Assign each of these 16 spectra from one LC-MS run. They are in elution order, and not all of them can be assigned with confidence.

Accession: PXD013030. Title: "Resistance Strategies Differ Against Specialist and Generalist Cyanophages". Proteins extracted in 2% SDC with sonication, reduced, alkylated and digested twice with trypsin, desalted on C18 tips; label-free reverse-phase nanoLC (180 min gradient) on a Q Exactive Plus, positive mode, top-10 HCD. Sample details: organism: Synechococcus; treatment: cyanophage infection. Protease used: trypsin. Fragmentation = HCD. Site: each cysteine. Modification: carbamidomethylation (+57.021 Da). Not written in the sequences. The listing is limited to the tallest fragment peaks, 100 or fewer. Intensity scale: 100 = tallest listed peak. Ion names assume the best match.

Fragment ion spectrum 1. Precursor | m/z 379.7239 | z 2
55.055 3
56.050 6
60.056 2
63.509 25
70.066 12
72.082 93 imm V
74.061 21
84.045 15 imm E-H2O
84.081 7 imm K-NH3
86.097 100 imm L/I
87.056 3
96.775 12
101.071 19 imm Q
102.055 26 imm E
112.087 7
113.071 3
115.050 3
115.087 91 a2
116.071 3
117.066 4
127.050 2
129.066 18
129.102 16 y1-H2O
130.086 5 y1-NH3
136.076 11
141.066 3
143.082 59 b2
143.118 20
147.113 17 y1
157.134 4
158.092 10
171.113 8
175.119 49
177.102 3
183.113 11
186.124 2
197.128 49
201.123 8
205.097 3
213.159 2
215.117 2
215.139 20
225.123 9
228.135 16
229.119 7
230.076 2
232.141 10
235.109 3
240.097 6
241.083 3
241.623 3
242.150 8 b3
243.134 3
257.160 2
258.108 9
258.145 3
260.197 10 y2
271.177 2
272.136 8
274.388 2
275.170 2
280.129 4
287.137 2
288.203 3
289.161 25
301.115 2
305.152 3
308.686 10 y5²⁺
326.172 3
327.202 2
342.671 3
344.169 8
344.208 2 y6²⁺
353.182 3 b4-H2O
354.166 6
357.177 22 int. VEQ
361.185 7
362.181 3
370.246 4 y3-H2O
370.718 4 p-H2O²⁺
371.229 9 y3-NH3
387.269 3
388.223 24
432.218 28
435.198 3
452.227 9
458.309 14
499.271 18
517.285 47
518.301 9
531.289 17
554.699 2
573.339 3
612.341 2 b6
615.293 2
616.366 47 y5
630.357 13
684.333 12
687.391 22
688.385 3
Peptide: AAVEQLK
Assignment confidence: weak
Alternative assignments: AAVEQIK (weak)
Mass alone cannot separate the I and L versions.
Precursor neutral mass: 757.433 Da

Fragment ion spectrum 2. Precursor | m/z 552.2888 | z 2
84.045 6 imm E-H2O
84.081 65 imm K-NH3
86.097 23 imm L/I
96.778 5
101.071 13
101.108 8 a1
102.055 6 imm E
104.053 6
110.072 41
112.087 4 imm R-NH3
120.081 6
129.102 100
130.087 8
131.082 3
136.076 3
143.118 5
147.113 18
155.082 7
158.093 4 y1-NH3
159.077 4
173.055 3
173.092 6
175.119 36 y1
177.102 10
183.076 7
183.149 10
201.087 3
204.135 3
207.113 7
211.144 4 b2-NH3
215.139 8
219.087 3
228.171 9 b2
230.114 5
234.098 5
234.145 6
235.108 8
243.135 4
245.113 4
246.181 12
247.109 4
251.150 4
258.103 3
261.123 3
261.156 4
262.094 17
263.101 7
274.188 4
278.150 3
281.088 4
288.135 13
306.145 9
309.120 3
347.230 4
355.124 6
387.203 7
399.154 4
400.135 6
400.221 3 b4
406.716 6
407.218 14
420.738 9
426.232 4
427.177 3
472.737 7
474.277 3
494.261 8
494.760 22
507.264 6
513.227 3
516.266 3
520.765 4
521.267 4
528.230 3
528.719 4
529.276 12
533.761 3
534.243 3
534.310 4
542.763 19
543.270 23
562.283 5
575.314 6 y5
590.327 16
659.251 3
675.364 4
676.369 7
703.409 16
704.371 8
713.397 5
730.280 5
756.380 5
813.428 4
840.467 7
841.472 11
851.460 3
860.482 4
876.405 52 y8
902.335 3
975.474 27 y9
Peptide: KVGDESLAER
Assignment confidence: very strong
Share of listed intensity explained: 27%
Backbone bonds with an ion: 5 of 9
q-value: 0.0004
Precursor neutral mass: 1102.563 Da

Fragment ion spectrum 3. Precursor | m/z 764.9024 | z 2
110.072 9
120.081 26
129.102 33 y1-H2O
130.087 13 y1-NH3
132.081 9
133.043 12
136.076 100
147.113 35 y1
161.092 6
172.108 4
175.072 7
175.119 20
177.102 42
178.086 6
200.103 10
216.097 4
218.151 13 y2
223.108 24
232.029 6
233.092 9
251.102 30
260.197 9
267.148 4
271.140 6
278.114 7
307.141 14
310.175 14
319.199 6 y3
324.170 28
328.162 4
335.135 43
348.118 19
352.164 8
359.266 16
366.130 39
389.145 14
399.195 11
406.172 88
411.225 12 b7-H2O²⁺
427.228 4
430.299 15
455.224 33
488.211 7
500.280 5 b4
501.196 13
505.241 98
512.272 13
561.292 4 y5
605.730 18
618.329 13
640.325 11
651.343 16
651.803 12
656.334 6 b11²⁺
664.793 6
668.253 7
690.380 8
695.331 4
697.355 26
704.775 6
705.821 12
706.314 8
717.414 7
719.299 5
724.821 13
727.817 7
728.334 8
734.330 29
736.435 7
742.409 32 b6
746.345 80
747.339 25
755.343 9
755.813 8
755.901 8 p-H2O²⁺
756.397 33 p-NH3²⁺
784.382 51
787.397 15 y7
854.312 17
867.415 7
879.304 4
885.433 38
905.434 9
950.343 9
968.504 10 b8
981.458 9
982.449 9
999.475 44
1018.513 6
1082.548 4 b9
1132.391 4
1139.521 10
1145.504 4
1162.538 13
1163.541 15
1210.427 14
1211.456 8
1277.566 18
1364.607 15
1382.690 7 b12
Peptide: RTLEIEPENQTAK
Assignment confidence: strong
Share of listed intensity explained: 14%
Backbone bonds with an ion: 7 of 12
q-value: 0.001
Precursor neutral mass: 1527.790 Da

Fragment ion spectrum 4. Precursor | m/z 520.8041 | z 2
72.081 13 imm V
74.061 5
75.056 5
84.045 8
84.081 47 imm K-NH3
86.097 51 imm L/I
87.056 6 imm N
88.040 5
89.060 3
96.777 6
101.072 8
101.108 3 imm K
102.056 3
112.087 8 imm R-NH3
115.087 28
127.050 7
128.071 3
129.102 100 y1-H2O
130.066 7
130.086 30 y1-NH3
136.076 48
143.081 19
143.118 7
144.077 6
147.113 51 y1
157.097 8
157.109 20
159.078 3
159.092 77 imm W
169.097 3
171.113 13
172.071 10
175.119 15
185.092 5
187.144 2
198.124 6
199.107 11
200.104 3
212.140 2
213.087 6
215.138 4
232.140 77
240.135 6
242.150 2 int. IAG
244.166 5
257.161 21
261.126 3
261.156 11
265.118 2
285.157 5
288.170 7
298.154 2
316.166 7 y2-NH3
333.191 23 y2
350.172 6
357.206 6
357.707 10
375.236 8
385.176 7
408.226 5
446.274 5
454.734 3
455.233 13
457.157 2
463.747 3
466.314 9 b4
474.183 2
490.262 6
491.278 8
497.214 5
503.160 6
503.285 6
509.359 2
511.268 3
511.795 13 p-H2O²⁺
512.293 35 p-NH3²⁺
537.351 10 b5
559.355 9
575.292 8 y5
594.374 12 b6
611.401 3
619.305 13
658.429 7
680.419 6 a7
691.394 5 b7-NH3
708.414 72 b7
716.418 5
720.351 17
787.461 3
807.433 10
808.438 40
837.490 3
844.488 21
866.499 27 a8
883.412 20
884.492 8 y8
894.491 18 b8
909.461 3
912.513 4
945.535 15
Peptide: RPVIAGNWK
Assignment confidence: very strong
Share of listed intensity explained: 48%
Backbone bonds with an ion: 6 of 8
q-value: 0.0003
Precursor neutral mass: 1039.594 Da

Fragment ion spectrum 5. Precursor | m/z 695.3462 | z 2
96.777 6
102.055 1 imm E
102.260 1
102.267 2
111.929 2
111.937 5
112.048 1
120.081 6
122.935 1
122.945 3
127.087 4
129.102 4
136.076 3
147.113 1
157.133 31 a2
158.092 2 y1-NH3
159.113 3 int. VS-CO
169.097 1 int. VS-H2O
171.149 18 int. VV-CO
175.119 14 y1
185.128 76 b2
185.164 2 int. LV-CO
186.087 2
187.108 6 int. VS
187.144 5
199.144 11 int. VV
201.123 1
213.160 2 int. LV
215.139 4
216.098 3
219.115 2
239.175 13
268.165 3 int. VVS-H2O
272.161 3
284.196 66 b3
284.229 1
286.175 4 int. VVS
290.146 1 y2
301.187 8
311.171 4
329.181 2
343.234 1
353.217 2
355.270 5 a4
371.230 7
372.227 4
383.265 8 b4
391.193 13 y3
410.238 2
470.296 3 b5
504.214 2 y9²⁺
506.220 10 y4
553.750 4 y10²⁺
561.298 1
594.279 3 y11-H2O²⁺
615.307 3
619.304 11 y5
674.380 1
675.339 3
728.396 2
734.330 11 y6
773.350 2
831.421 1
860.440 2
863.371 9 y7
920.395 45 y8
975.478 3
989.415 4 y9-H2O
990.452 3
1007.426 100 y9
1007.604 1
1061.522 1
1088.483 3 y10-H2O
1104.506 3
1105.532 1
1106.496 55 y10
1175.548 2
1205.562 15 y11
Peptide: ALVVSGEDIDTDR
Assignment confidence: very strong
Share of listed intensity explained: 80%
Backbone bonds with an ion: 11 of 12
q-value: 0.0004
Precursor neutral mass: 1388.678 Da

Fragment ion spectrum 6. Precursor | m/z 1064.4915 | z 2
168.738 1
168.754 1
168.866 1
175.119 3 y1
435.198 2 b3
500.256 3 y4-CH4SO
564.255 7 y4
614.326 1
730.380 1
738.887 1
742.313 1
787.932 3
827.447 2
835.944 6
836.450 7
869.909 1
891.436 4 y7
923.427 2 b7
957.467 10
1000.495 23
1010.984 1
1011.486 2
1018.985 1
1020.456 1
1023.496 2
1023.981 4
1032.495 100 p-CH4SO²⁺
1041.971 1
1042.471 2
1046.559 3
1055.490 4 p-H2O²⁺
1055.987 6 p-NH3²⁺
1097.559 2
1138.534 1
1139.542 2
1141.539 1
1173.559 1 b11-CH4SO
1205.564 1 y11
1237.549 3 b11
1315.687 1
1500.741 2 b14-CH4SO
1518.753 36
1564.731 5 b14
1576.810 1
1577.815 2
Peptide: YRDM[Oxidation]LVEAGADVLDNQM[Oxidation]R
Assignment confidence: strong
Share of listed intensity explained: 54%
Backbone bonds with an ion: 5 of 17
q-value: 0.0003
Precursor neutral mass: 2126.968 Da

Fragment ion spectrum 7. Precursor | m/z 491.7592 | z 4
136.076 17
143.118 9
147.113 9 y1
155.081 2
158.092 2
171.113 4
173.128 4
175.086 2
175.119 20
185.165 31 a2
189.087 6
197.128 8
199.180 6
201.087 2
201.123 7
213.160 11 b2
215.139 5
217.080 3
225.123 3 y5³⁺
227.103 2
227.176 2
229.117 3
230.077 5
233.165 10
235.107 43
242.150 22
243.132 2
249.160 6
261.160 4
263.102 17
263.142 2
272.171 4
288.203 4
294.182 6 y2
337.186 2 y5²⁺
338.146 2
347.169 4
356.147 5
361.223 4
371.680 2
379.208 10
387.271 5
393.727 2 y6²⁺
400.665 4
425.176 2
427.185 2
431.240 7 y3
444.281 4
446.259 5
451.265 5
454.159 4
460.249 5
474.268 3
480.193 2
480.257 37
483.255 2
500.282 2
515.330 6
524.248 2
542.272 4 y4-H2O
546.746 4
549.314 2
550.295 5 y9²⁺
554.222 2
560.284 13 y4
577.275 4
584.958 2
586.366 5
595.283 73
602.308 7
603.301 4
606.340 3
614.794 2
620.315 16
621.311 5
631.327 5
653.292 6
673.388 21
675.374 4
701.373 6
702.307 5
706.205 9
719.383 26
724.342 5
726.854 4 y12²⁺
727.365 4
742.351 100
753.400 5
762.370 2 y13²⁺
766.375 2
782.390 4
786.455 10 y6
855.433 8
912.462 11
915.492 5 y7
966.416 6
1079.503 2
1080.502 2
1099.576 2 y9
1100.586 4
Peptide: VLVEAHSEPSELLEHFK
Assignment confidence: strong
Share of listed intensity explained: 14%
Backbone bonds with an ion: 11 of 16
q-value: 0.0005
Precursor neutral mass: 1963.008 Da
Probable second peptide in the scan: QFAPEEVSAQVLR, 3+, precursor 491.93. Ions: y1 175.119, y2 288.203, b3 347.169, y3 387.271, y4 515.330, y5 586.366, b6 702.307

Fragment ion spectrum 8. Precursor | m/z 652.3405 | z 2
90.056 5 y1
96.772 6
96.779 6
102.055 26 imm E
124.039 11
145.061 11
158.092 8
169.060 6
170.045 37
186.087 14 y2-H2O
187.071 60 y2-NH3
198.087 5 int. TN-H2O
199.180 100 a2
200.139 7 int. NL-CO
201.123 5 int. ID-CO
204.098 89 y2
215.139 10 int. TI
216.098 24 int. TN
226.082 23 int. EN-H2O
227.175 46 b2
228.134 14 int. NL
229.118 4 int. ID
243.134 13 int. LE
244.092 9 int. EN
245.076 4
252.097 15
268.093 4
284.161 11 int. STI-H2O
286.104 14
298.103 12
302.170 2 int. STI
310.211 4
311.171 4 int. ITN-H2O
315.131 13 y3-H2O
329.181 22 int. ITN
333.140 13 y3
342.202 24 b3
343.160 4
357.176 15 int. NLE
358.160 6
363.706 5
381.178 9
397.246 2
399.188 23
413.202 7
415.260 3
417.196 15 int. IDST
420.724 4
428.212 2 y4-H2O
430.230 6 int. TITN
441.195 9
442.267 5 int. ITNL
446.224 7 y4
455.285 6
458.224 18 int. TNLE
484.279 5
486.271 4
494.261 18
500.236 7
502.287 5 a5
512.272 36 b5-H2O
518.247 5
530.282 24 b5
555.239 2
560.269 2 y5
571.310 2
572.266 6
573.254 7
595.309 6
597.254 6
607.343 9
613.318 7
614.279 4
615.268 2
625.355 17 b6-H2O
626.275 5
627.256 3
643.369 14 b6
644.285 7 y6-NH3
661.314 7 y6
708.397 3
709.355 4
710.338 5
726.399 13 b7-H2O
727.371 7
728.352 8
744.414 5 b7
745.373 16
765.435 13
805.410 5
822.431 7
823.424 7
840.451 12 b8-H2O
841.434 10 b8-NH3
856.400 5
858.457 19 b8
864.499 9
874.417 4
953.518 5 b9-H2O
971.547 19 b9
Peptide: LIDSTITNLENA
Assignment confidence: very strong
Share of listed intensity explained: 67%
Backbone bonds with an ion: 9 of 11
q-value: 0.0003
Precursor neutral mass: 1302.666 Da

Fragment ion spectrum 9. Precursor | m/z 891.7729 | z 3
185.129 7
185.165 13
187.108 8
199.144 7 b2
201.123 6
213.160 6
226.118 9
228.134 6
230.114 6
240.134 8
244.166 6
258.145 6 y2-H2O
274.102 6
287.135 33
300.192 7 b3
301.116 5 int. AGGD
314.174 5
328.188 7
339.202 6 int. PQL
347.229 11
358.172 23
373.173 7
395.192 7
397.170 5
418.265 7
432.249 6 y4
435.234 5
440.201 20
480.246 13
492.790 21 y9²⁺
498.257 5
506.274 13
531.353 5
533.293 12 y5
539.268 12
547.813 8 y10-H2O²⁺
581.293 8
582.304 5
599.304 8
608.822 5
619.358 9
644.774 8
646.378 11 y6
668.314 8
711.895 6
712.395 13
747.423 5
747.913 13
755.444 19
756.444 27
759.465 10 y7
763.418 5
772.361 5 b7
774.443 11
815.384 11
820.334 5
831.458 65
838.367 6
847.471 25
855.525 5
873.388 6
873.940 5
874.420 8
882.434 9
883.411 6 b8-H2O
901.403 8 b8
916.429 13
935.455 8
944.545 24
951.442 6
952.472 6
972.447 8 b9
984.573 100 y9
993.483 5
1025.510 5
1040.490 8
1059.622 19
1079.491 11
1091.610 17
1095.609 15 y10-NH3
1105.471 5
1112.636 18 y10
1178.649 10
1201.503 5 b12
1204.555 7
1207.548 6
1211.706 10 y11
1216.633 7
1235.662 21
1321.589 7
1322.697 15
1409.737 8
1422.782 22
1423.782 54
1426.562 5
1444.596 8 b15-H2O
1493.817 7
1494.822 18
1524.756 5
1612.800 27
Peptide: VVTWGDNEAGGDSSSVQPQLLTGVEK
Assignment confidence: very strong
Share of listed intensity explained: 24%
Backbone bonds with an ion: 13 of 25
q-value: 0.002
Precursor neutral mass: 2672.297 Da

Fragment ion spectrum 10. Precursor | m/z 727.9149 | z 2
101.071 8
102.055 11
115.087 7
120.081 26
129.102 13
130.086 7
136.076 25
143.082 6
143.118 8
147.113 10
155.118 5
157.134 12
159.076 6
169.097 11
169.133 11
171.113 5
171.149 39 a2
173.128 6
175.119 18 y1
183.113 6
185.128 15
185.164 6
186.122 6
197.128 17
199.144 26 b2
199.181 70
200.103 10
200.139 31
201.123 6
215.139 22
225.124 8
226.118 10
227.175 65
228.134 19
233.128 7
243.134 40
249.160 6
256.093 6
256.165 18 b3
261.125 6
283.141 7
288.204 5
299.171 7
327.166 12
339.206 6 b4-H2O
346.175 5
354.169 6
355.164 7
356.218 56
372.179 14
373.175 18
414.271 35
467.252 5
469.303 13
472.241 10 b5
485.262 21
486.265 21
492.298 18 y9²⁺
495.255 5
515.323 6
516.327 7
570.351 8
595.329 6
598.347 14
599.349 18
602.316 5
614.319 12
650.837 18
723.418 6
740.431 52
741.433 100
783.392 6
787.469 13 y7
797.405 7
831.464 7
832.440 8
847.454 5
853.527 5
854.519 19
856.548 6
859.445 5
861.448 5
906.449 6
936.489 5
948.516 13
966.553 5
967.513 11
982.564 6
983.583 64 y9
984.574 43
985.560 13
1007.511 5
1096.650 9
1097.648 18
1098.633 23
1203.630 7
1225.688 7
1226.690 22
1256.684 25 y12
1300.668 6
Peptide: VVGTDPVTDLALVR
Assignment confidence: strong
Share of listed intensity explained: 15%
Backbone bonds with an ion: 5 of 13
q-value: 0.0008
Precursor neutral mass: 1453.815 Da

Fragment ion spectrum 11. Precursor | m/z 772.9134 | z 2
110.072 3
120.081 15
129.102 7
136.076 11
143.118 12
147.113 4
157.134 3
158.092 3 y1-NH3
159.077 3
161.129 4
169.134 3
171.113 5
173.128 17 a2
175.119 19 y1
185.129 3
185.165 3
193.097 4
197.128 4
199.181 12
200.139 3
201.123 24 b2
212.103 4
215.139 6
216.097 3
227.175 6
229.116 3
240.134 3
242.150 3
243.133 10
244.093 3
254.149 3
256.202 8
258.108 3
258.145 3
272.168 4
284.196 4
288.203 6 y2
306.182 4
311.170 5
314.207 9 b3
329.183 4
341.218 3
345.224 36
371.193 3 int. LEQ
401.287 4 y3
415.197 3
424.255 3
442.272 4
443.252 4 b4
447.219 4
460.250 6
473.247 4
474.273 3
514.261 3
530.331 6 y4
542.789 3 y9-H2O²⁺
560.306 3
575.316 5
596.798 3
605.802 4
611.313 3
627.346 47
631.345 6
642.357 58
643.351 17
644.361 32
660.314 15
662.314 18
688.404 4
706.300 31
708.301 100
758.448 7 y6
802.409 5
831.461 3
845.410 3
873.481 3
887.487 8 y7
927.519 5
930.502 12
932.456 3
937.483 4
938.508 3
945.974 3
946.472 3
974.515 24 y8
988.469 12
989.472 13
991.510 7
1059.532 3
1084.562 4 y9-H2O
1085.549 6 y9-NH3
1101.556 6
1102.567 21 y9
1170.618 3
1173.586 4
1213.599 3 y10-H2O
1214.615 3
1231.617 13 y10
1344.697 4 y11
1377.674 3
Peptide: SLLEQSEDIEILR
Assignment confidence: very strong
Share of listed intensity explained: 21%
Backbone bonds with an ion: 10 of 12
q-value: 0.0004
Precursor neutral mass: 1543.812 Da

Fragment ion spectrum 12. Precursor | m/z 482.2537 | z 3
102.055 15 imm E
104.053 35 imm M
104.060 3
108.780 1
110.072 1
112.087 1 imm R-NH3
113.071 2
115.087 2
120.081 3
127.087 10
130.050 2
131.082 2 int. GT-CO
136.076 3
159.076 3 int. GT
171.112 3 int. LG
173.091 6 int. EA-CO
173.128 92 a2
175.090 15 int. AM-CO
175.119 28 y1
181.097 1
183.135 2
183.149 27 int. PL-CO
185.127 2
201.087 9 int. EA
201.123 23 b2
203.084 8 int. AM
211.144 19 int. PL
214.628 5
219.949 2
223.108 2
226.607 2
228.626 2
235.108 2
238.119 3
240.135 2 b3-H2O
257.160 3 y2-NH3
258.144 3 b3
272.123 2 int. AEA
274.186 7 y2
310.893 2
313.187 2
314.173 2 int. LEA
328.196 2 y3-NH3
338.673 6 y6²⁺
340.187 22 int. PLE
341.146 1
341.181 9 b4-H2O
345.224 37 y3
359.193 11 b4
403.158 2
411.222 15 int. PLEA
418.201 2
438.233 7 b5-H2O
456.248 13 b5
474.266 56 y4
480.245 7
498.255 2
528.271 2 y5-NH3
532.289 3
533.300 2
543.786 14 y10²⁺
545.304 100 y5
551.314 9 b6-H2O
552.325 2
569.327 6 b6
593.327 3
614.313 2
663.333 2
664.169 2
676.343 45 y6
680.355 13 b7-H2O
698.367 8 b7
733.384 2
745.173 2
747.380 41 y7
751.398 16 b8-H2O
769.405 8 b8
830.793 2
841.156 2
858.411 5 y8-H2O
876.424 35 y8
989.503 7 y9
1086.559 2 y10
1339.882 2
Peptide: SLGTPLEAMAEAVR
Assignment confidence: very strong
Share of listed intensity explained: 90%
Backbone bonds with an ion: 12 of 13
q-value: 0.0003
Precursor neutral mass: 1443.739 Da

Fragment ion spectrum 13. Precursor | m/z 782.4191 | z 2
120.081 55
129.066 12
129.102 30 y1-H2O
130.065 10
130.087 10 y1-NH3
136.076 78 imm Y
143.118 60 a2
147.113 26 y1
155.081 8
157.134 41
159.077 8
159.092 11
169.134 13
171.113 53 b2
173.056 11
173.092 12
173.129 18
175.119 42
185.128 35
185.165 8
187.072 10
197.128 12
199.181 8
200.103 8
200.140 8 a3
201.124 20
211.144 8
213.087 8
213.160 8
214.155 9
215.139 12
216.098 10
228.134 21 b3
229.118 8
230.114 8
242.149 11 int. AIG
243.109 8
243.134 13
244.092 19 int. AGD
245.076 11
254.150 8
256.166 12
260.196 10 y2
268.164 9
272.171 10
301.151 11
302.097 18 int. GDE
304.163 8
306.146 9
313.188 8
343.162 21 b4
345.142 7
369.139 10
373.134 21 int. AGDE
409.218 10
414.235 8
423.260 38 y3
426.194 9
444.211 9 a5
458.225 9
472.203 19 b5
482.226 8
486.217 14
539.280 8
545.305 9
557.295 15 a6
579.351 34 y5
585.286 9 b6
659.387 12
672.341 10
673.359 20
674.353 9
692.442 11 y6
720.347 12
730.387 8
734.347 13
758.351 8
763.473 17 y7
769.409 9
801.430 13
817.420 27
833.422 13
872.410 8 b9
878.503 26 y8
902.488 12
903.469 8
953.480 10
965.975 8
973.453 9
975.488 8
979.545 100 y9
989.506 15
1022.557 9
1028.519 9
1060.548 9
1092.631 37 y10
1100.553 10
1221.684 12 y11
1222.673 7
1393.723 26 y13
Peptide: VAGDEITDAIGVYLK
Assignment confidence: very strong
Share of listed intensity explained: 46%
Backbone bonds with an ion: 12 of 14
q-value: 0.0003
Precursor neutral mass: 1562.824 Da

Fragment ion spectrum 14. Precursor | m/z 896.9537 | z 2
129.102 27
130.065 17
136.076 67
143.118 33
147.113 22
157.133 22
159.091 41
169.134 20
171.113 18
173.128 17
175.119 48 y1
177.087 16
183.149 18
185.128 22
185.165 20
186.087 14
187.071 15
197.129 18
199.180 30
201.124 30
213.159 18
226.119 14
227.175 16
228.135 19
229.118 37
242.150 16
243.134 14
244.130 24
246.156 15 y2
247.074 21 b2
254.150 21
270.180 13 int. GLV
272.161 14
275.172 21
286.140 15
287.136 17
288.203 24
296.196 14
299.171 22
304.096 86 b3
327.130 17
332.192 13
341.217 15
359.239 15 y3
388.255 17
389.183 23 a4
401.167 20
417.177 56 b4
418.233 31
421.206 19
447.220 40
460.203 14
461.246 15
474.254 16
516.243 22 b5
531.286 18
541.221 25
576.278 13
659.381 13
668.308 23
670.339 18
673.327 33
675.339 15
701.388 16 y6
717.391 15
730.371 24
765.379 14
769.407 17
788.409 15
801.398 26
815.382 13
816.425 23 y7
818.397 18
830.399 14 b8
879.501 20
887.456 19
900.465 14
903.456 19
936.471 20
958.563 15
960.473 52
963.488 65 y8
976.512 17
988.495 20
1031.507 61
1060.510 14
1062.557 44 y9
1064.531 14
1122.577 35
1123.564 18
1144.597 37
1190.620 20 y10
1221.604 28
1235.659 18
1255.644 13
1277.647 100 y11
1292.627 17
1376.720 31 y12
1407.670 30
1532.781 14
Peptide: DMGLVSQVFDQDVLAR
Assignment confidence: strong
Share of listed intensity explained: 26%
Backbone bonds with an ion: 12 of 15
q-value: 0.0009
Precursor neutral mass: 1791.893 Da

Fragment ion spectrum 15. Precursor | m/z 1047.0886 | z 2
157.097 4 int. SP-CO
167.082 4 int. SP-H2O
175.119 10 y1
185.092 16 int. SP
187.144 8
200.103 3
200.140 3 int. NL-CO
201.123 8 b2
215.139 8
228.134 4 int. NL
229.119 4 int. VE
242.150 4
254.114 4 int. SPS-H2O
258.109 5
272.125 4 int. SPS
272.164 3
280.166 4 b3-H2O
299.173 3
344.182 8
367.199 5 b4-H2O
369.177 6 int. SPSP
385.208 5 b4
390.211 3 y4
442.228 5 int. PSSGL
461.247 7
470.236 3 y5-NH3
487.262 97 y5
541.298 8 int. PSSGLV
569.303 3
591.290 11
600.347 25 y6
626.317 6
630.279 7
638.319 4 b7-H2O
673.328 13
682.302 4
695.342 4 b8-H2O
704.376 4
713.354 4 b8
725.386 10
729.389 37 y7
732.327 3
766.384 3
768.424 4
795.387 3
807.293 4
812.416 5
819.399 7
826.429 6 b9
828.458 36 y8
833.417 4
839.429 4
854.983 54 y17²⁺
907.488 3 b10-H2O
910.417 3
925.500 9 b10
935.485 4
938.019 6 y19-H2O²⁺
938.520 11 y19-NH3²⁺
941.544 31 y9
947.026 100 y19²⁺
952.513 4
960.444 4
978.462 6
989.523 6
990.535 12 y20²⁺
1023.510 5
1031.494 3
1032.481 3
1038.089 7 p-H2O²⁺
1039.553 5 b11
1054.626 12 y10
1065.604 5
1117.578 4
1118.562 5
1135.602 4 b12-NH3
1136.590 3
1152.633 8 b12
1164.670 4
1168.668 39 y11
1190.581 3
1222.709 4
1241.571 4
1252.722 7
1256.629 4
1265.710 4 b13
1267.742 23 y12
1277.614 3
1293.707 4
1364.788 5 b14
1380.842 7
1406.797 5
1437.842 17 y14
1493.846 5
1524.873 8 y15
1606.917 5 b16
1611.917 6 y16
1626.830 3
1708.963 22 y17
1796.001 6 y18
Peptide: LSPSPSSGLVNLLVEIPAGSR
Assignment confidence: very strong
Share of listed intensity explained: 74%
Backbone bonds with an ion: 18 of 20
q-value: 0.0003
Precursor neutral mass: 2092.163 Da

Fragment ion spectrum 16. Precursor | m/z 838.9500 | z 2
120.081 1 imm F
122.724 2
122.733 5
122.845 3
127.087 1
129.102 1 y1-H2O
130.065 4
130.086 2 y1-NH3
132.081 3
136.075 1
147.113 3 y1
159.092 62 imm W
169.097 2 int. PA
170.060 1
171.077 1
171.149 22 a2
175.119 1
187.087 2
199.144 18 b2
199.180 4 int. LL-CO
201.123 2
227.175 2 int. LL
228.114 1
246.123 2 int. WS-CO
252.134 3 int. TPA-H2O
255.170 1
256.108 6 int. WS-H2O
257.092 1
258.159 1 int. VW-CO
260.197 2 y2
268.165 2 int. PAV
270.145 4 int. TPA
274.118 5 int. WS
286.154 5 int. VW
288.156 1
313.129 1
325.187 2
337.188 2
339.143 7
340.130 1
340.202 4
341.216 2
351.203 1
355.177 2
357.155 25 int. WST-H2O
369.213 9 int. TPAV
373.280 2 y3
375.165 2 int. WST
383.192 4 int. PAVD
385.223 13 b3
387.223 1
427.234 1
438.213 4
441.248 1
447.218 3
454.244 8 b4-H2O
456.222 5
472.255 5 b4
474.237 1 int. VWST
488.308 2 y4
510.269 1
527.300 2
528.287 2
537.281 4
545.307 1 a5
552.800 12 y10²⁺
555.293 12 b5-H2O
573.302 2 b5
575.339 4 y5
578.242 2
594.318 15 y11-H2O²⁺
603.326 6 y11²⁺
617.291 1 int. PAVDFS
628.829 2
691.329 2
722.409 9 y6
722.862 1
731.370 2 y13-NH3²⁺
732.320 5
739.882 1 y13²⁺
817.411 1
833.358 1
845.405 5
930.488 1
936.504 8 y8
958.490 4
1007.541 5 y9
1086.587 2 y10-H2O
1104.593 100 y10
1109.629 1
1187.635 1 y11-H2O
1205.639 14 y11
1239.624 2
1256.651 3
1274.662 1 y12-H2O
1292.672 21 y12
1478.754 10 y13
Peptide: VVWSTPAVDFSDLLK
Assignment confidence: very strong
Share of listed intensity explained: 80%
Backbone bonds with an ion: 12 of 14
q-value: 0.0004
Precursor neutral mass: 1675.885 Da